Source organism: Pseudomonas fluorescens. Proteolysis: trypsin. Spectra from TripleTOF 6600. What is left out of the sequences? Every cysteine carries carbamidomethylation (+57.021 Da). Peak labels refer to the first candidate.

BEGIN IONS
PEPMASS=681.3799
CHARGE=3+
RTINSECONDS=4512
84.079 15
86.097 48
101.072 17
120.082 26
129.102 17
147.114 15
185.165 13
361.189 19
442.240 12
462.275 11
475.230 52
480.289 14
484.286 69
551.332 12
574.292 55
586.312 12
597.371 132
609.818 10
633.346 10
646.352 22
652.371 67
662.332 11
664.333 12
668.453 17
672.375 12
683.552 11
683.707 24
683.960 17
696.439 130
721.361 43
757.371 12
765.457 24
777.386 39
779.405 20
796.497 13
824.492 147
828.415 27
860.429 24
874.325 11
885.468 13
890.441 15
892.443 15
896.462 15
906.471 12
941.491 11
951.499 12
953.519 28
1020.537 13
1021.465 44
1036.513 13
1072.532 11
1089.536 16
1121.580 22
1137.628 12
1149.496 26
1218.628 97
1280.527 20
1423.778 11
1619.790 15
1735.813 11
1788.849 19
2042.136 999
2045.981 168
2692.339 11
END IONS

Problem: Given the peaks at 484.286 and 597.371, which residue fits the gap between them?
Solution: The difference is 113.085, which corresponds to leucine or isoleucine (L/I), residue mass 113.084.

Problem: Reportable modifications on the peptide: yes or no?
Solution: No reportable modification.

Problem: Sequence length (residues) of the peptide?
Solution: Peptide length = 18 residues.

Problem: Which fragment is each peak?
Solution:
2042.136 p
824.492 b7
597.371 b5
696.439 b6
1218.628 y11
484.286 b4
86.097 imm(L/I)
1121.580 y10
101.072 imm(Q)
129.102 y1-H2O
84.079 imm(K-NH3)
147.114 y1
796.497 a7
1020.537 y9
885.468 y16-NH3²⁺
1137.628 b10
462.275 y4
609.818 y11²⁺

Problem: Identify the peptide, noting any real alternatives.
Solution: RVLDIVQPTDKTVDALMK - confident, 99%

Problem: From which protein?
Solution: Small ribosomal subunit protein uS10 (rpsJ, Q3K5Y7), residues 72 to 89.

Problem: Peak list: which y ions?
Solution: y1, y4, y9, y10 and y11.